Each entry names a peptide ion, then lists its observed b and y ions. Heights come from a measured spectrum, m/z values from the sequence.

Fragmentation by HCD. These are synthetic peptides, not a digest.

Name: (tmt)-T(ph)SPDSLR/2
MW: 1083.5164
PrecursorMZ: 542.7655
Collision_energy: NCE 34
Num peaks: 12
175.119 53 y1
288.203 6 y2
294.161 1 y5^2
375.235 100 y3
411.184 24 b1
490.262 2 y4
498.216 9 b2
587.315 20 y5
674.347 26 y6
710.296 19 b4
797.328 5 b5
910.412 2 b6

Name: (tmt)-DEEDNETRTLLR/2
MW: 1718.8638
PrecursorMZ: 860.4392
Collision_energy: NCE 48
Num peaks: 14
175.119 100 y1
288.203 13 y2
345.197 86 b1
380.245 4 y6^2
401.287 14 y3
474.240 37 b2
501.788 4 y8^2
502.335 17 y4
603.282 23 b3
609.775 3 b8^2
718.309 59 b4
832.352 26 b5
961.395 13 b6
1062.443 3 b7

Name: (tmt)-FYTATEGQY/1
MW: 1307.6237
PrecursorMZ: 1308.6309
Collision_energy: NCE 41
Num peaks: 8
182.081 2 y1
377.239 100 b1
540.302 60 b2
641.350 42 b3
712.387 19 b4
813.434 4 b5
942.477 2 b6
999.498 2 b7

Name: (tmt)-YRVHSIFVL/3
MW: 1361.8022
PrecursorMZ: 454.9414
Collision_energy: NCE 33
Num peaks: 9
132.102 18 y1
231.170 4 y2
393.234 2 b1
436.751 17 b5^2
493.293 55 b6^2
566.827 100 b7^2
616.361 15 b8^2
985.578 1 b6
1132.646 2 b7

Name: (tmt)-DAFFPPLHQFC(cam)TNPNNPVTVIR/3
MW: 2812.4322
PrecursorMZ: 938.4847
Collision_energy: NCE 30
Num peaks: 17
175.119 14 y1
563.303 29 b3
577.813 29 b8^2
641.843 57 b9^2
684.440 29 y6
710.371 100 b4
715.377 29 b10^2
807.424 14 b5
902.938 14 b13^2
1009.579 71 y9
1017.561 43 b7
1052.542 14 y18^2
1123.622 29 y10
1224.670 29 y11
1384.700 29 y12
1531.769 43 y13
1659.827 14 y14

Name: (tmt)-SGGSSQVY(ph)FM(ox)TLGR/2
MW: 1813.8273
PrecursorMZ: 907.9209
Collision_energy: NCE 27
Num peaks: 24
175.119 73 y1
232.140 100 y2
317.202 80 b1
345.224 51 y3
374.224 43 b2
431.245 43 b3
446.272 35 y4
518.277 62 b4
593.308 16 y5
605.309 40 b5
733.368 39 b6
740.376 17 y6
832.436 60 b7
983.406 24 y7
1075.466 32 b8
1082.474 16 y8
1222.534 17 b9
1297.565 22 y10
1369.570 13 b10
1384.597 13 y11
1441.618 9 y12
1498.640 20 y13
1583.701 12 b12
1640.723 16 b13

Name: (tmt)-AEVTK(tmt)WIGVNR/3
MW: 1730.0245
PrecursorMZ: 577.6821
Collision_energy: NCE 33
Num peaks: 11
175.119 80 y1
430.250 20 b2
445.252 20 y4
494.316 60 b5^2
587.355 100 b6^2
643.897 80 b7^2
651.398 40 y9^2
672.408 100 b8^2
715.919 20 y10^2
721.942 40 b9^2
778.964 80 b10^2